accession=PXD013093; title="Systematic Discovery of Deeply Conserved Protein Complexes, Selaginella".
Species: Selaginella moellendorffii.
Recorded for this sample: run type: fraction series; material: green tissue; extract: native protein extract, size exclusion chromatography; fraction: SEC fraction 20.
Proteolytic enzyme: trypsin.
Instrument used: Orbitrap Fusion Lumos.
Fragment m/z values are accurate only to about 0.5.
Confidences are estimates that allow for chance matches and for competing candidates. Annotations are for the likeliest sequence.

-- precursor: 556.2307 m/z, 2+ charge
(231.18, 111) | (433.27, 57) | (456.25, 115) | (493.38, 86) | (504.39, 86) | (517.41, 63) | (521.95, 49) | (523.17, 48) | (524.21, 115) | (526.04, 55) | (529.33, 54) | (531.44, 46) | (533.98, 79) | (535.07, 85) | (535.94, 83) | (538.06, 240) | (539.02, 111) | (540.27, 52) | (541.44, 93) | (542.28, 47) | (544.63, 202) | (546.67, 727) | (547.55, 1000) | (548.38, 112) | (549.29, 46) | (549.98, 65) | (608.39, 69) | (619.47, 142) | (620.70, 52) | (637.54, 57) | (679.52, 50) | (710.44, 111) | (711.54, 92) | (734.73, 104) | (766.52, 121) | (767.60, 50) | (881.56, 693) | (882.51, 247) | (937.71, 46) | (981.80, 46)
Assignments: 433.27 y3 +EER; 504.39 y4 +A; 619.47 y5 +D; 766.52 y6 +F; 881.56 y7 +D; 231.18 b2 +TE; 493.38 b4 +DF; 608.39 b5 +D; 679.52 b6 +A; 547.55 precursor-H2O++; 767.60 y6 M+1; 882.51 y7 M+1
Proposed peptide: TEDFDAEER
Probability correct: 0.99
Not ruled out: none close
Calculated mass: 1110.4465 Da; Mass error: +0.3 ppm; Explained intensity: 48%; Bonds covered: 5 of 8; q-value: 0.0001; Measured neutral mass: 1110.447 Da; Order taken from the database: T1-E2, E7-R9